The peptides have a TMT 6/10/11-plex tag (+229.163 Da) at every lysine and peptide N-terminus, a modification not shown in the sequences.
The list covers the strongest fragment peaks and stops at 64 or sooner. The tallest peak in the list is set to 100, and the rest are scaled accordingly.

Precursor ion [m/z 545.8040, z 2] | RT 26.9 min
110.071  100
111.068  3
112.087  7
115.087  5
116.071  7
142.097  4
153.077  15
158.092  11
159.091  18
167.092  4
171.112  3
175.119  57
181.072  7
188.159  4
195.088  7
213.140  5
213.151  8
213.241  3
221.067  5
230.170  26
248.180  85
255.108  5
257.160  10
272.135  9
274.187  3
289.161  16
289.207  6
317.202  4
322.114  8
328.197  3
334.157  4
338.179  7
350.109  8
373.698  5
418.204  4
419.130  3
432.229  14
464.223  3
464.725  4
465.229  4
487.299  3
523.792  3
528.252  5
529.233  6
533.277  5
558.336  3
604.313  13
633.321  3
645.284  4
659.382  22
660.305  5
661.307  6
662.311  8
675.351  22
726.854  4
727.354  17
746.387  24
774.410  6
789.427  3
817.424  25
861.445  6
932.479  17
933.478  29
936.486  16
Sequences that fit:
1. SDTAAAAVR: very high
Modifications: only the fixed ones | Molecular formula: C42[13C]4H80N13[15N]O16 | Monoisotopic mass: 1089.5981 Da | Intensity explained: 35% | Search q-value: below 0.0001 | Protein's organism: Equus caballus
Matched peaks:
y1 +R 175.12
y2 +V 274.19
y5 +AAA 487.30
y6 +A 558.34
y7 +T 659.38
y8 +D 774.41
b1 +S 317.20
b2 +D 432.23
b3 +T 533.28
b4 +A 604.31
b5 +A 675.35
b6 +A 746.39
b7 +A 817.42
y1-17 158.09
y2-17 257.16
y3-17 328.20
a1 289.21
a7 789.43
Imm-R-17 112.09
intact tag 230.17

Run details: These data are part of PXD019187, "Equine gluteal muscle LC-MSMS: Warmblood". Species of origin: Equus caballus. Sample conditions: strain: Warmblood; material: gluteus medius muscle; mixed groups: myofibrillar myopathy and control horses in one TMT10 set; extract: RIPA buffer protein extract, tryptic peptides. Cleavage enzyme: trypsin. The peptides were measured on Q Exactive HF.